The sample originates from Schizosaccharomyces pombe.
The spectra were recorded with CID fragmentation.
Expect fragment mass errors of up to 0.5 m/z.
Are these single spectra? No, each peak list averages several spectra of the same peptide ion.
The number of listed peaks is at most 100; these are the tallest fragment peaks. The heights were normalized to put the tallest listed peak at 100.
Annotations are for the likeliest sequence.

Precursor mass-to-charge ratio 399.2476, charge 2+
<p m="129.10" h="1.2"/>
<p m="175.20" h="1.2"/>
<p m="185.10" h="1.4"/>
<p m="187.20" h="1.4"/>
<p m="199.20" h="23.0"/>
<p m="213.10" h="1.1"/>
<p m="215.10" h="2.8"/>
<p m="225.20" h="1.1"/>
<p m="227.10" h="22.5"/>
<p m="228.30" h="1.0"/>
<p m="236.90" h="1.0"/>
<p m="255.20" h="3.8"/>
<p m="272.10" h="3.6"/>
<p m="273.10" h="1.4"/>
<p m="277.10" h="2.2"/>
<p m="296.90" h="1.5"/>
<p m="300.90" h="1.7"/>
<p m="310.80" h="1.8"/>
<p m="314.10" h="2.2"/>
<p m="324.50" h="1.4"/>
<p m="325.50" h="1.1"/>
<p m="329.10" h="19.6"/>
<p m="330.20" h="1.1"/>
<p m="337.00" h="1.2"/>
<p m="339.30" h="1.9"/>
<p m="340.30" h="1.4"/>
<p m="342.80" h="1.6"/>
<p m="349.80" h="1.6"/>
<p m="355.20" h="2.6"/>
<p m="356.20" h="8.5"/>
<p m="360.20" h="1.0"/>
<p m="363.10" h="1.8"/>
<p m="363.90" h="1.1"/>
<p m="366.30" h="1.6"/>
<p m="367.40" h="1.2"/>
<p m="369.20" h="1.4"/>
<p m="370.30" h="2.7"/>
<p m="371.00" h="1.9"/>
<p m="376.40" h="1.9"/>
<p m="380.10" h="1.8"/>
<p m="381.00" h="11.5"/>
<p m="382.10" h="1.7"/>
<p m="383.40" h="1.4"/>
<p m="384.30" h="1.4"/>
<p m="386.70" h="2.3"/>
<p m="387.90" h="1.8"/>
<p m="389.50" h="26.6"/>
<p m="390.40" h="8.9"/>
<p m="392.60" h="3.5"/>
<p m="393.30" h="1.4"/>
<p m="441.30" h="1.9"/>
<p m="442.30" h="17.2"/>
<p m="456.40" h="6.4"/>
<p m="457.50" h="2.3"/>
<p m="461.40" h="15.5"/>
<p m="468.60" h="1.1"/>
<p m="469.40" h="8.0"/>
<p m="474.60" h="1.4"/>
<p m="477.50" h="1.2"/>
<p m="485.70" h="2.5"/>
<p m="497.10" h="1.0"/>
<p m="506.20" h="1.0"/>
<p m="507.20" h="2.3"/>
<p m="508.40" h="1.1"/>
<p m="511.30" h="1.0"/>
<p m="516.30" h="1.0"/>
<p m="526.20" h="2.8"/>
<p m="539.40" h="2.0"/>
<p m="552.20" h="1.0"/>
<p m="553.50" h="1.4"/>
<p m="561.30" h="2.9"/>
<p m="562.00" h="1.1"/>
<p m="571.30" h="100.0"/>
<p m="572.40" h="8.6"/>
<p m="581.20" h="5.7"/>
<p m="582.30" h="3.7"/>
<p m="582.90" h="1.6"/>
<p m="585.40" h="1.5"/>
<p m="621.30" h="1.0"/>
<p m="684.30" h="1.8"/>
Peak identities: 272.10 = y_2 +PR, 329.10 = y_3 +G, 442.30 = y_4 +I, 571.30 = y_5 +E, 227.10 = b_2 +LI, 356.20 = b_3 +E, 469.40 = b_4 +I, 526.20 = b_5 +G, 255.20 = y_2-17, 199.20 = a_2, 572.40 = y_5+i
Possible sequences:
1) LIEIGPR | 0.99
Chemical formula: C36H64N10O10 | Matched intensity: 55% | Residues whose order the peaks leave open: P6-R7